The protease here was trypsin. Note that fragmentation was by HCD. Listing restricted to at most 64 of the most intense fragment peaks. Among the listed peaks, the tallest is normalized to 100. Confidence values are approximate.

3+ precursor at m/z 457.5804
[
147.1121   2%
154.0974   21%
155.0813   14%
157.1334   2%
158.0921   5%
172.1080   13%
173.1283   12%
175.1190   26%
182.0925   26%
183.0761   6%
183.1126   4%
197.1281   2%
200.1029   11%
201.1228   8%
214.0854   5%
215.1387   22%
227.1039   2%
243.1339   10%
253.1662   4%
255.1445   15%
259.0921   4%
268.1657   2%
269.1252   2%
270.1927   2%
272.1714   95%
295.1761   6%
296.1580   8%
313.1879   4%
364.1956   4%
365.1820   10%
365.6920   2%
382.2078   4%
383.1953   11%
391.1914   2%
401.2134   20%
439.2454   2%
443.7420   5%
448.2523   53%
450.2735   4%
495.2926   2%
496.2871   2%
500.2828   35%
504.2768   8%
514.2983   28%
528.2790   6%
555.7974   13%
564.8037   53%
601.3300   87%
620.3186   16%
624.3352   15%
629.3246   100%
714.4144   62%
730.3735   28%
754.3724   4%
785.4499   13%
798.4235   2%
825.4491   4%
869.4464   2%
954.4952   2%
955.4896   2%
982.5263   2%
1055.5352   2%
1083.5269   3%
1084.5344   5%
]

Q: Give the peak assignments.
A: y1 +R 175.1190, y3 +SE 391.1914, y4 +L 504.2768, y6 +PE 730.3735, y6^2+ 365.6920, y7^2+ +R 443.7420, y8^2+ +I 500.2828, y9^2+ +E 564.8037, y10^2+ +E 629.3246, b2 +IE 243.1339, y1-17 158.0921, y7-17 869.4464, y8-17 982.5263, y9-18^2+ 555.7974, y10-18^2+ 620.3186, b5-17 624.3352, a2 215.1387, internal EIRP 496.2871, internal EEIR 528.2790

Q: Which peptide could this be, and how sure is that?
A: {"IEEIRPELSER": "98%"}
Likely also present: QALSLEPR/2 at m/z 457.26, with b2 200.1029, y2 272.1714, b3 313.1879, y3 401.2134, y4 514.2983, y5 601.3300, y6 714.4144, y7 785.4499